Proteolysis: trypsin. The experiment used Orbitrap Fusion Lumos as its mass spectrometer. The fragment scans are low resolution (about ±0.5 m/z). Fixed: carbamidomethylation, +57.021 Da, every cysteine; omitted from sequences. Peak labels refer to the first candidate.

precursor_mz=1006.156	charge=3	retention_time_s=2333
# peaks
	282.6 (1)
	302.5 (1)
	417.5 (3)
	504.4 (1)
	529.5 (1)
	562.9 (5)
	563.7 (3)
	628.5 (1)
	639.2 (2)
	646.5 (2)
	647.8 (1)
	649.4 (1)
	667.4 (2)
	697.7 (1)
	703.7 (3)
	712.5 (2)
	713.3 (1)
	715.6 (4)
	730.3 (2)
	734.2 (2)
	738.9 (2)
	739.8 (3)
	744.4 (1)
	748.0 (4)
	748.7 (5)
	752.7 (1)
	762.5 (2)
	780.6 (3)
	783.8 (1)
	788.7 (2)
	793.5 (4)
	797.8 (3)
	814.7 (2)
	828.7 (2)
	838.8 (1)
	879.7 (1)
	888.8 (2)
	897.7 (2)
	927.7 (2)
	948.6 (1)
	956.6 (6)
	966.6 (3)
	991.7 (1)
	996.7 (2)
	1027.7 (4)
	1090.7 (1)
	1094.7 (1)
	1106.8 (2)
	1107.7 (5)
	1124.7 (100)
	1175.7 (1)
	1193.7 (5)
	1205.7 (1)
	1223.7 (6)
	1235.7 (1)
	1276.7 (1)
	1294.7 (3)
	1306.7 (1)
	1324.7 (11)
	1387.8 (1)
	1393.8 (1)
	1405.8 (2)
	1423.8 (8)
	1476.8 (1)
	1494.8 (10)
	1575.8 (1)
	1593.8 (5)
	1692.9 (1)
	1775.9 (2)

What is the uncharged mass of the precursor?
In daltons, 3015.446, from (m/z − 1.00728) × 3.

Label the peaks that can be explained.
[(562.9, "y9(2+)"), (646.5, "y5"), (667.4, "b6"), (738.9, "b14-H2O(2+)"), (748.0, "b14(2+)"), (780.6, "b7"), (793.5, "y6"), (956.6, "y7"), (966.6, "b9"), (1027.7, "y8"), (1107.7, "y9-NH3"), (1124.7, "y9"), (1193.7, "b11"), (1223.7, "y10"), (1294.7, "b12"), (1324.7, "y11"), (1423.8, "y12 or b13"), (1494.8, "b14"), (1775.9, "b17-H2O")]

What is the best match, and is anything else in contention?
STAEDYLGEKVTEAVVTVPAYFNDNQR
Confidence in the match: firm

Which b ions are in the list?
b6, b7, b9, b11, b12 and b14.